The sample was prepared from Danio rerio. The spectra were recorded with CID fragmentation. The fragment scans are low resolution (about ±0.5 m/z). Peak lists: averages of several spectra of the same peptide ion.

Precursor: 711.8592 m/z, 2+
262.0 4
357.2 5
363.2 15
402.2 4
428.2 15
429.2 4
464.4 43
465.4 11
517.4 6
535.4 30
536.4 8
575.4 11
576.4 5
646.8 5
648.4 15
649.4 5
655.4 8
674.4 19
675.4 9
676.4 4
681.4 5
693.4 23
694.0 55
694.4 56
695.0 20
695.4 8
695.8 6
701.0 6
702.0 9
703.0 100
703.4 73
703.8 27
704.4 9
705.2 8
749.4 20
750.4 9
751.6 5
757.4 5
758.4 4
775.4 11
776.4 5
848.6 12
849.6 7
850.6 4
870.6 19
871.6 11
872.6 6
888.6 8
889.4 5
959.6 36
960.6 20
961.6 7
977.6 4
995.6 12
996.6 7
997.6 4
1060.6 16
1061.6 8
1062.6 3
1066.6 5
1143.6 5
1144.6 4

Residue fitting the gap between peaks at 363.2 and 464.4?
Measured gap 101.2 versus residue mass 101.0: a match to threonine (T).

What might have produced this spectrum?
(ac)-ADQAFVTLATTDK, confident

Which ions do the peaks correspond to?
- 703.0: parent-18(2+)
- 464.4: y4
- 959.6: b9
- 535.4: y5
- 749.4: y7
- 960.6: b9 iso1
- 870.6: b8-18
- 674.4: b6
- 1060.6: b10
- 648.4: y6
- 428.2: b4
- 363.2: y3
- 848.6: y8
- 995.6: y9
- 775.4: b7
- 465.4: y4 iso1
- 575.4: b5
- 871.6: b8-18 iso1
- 675.4: b6 iso1
- 750.4: y7 iso1
- 536.4: y5 iso1
- 1061.6: b10 iso1
- 655.4: y12(2+)
- 888.6: b8
- 849.6: y8 iso1
- 996.6: y9 iso1
- 517.4: y5-18
- 576.4: b5 iso1
- 649.4: y6 iso1
- 776.4: b7 iso1
- 357.2: b3
- 1143.6: b11-18
- 1066.6: y10
- 757.4: b7-18
- 889.4: b8 iso1
- 429.2: b4 iso1
- 977.6: y9-18